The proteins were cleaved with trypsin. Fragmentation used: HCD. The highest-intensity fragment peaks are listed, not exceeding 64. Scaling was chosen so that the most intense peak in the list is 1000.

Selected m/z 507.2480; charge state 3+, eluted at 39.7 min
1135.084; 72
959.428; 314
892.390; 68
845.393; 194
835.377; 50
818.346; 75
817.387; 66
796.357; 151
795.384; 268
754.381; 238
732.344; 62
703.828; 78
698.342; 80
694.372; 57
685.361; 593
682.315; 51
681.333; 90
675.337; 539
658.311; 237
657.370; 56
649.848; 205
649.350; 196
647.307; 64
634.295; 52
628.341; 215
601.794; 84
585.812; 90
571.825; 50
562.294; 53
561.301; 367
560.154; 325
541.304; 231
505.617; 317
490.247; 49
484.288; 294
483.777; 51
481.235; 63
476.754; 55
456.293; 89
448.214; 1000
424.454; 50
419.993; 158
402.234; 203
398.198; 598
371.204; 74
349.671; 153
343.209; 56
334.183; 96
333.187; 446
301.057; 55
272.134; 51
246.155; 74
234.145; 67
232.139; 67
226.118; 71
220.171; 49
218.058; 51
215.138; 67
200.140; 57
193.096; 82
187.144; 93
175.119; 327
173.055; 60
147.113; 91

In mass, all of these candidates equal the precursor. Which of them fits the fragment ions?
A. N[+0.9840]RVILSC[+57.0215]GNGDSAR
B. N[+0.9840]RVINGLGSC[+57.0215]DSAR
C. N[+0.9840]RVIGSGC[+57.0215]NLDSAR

N[+0.9840]RVIGSGC[+57.0215]NLDSAR (C). The counts of b and y ions that match are 7 for A, 7 for B and 16 for C.

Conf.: 0.99
Ions assigned: y1 (175.119) | internal GC[+57.0215] (218.058) | y2 (246.155) | b2 (272.134) | y3 (333.187) | b7-H2O 2+ (334.183) | a3 (343.209) | b3 (371.204) | y4 (448.214) | a4 (456.293) | b4 (484.288) | b5 (541.304) | y5 (561.301) | b6 (628.341) | a7 (657.370) | y6-NH3 (658.311) | y6 (675.337) | b7 (685.361) | y7-NH3 (818.346) | y7 (835.377) | b8 (845.393) | y8 (892.390) | b9 (959.428)